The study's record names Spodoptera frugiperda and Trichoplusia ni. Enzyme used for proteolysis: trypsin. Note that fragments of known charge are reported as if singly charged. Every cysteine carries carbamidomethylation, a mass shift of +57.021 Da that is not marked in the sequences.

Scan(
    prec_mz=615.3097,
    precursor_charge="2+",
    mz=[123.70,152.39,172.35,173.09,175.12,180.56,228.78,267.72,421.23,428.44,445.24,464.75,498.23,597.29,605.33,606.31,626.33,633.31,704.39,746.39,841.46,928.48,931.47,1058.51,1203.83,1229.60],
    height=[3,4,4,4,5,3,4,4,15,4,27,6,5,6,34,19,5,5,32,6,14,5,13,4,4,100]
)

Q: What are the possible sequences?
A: ATESHVTESLR, 0.99

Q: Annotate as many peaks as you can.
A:
| m/z | ion |
|---|---|
| 173.09 | b2 |
| 175.12 | y1 |
| 421.23 | y7 2+ |
| 464.75 | y8 2+ |
| 605.33 | y5 |
| 606.31 | p-H2O 2+ |
| 704.39 | y6 |
| 841.46 | y7 |
| 928.48 | y8 |

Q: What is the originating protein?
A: DNA replication licensing factor MCM5 (LOC113498723, A0A7E5W215, Trichoplusia ni), residues 627 to 637.

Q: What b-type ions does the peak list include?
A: b2.